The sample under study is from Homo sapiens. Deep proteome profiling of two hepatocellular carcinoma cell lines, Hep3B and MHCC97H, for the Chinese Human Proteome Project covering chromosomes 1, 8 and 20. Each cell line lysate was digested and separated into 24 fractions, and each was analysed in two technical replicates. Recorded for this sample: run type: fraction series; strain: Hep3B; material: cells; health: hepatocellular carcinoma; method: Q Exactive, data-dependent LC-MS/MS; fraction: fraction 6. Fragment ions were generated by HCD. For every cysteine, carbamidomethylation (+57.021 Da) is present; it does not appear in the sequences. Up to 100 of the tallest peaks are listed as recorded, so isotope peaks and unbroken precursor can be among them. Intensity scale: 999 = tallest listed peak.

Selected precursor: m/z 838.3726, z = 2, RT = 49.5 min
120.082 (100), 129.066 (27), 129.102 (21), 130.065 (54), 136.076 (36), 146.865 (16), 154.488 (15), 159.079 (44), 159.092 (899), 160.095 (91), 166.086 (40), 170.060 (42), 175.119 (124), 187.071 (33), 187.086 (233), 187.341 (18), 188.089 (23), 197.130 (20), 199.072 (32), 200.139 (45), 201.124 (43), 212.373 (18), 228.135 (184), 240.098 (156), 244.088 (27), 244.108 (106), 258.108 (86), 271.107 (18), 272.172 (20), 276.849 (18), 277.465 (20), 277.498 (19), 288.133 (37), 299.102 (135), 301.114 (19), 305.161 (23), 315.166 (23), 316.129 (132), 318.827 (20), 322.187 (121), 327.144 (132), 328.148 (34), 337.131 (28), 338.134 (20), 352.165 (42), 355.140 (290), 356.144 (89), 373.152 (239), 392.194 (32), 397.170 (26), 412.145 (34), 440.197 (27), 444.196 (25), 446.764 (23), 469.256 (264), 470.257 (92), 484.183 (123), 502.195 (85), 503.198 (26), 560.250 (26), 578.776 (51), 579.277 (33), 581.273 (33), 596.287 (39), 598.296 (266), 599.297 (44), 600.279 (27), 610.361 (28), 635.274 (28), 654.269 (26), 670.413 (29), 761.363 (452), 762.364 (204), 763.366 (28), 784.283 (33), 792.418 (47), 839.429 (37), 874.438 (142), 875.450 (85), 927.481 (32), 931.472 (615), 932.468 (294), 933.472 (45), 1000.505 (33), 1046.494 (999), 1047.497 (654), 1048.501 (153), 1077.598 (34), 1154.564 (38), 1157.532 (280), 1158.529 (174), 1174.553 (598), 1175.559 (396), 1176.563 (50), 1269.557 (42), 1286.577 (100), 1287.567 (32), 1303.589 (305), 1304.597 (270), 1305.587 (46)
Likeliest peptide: EGWEQN[Deamidated]GLYEFFR (confidence 99%)
Modified residues: deamidation on N6; Molecular formula: C78H102N18O24; Monoisotopic mass: 1674.7314 Da; Share of listed intensity explained: 81%; Taxon: Homo sapiens
Peak labels: immonium F = 120.082 | immonium Y = 136.076 | a2+ = 159.079 | immonium W = 159.092 | immonium W isotope = 160.095 | y1+ = 175.119 | b2+ = 187.071 | int EQ-H2O = 240.098 | int GW = 244.108 | int EQ = 258.108 | int WE-CO = 288.133 | int QN[Deamidated]G = 301.114 | y2-NH3+ = 305.161 | int WE = 316.129 | y2+ = 322.187 | b3-H2O+ = 355.140 | b3-H2O+ isotope = 356.144 | b3+ = 373.152 | y3+ = 469.256 | y3+ isotope = 470.257 | b4-H2O+ = 484.183 | b4+ = 502.195 | b4+ isotope = 503.198 | y9-H2O++ = 578.776 | y9-H2O++ isotope = 579.277 | y4-NH3+ = 581.273 | y4+ = 598.296 | y4+ isotope = 599.297 | y5+ = 761.363 | y5+ isotope = 762.364 | y5+ 2nd isotope = 763.366 | b7-H2O+ = 784.283 | y6+ = 874.438 | y7+ = 931.472 | y7+ isotope = 932.468 | y7+ 2nd isotope = 933.472 | y8+ = 1046.494 | y8+ isotope = 1047.497 | y8+ 2nd isotope = 1048.501 | y9-NH3+ = 1157.532 | y9-NH3+ isotope = 1158.529 | y9+ = 1174.553 | y9+ isotope = 1175.559 | y9+ 2nd isotope = 1176.563 | y10-NH3+ = 1286.577 | y10+ = 1303.589 | y10+ isotope = 1304.597